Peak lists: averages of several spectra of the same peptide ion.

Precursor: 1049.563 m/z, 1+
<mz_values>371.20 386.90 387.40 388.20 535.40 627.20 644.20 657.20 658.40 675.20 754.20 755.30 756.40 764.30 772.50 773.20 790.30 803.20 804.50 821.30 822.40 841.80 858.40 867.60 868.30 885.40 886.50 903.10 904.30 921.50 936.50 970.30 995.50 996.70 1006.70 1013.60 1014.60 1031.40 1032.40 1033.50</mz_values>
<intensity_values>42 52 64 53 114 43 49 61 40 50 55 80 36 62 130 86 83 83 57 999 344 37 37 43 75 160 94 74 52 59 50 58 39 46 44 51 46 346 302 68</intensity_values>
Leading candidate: LDGTQFQLK (99%)
PTMs: none
Molecular formula: C47H76N12O15
Calculated monoisotopic mass: 1048.5553 Da
Organism: Escherichia coli
Marked peaks: 535.40 (y4); 772.50 (b7-18); 790.30 (b7); 803.20 (y7-18); 821.30 (y7); 822.40 (y7 iso1); 885.40 (b8-18); 886.50 (b8-18 iso1); 1031.40 (prec-18)

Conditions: The sample analysed here came from Escherichia coli. The data were collected using CID fragmentation. Expect fragment mass errors of up to 0.5 m/z.